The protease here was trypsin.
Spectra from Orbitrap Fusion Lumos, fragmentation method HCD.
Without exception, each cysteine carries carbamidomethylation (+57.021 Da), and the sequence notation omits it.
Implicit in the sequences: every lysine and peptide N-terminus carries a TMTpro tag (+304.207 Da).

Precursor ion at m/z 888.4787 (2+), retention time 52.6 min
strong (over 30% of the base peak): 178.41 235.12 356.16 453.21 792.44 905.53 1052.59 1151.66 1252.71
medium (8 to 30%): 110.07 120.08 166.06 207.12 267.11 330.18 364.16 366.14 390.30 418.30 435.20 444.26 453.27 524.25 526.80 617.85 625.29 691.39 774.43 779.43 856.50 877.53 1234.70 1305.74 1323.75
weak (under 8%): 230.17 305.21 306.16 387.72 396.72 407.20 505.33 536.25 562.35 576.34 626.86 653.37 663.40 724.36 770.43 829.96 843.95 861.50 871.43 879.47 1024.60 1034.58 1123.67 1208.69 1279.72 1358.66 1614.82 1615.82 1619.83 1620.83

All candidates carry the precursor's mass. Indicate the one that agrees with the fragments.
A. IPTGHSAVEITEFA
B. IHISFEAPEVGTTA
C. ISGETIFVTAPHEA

The answer is ISGETIFVTAPHEA, option C.

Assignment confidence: 0.99
Fragment assignments: imm(H) = 110.07, imm(F) = 120.08, int. PH-CO = 207.12, int. PH = 235.12, int. HE = 267.11, cleaved tag = 305.21, int. APH = 306.16, y3 = 356.16, int. PHE = 364.16, a1 = 390.30, int. TAPH = 407.20, b1 = 418.30, y4-H2O = 435.20, y4 = 453.21, b2 = 505.33, y5 = 524.25, b3 = 562.35, y6 = 625.29, a4 = 663.40, b4 = 691.39, y7 = 724.36, b12-H2O^2+ = 770.43, b5-H2O = 774.43, b12^2+ = 779.43, b5 = 792.44, b13^2+ = 843.95, y8 = 871.43, a6 = 877.53, parent-H2O^2+ = 879.47, b6 = 905.53, a7 = 1024.60, b7-H2O = 1034.58, b7 = 1052.59, a8 = 1123.67, b8 = 1151.66, b9-H2O = 1234.70, b9 = 1252.71, b10-H2O = 1305.74, b10 = 1323.75, y13 = 1358.66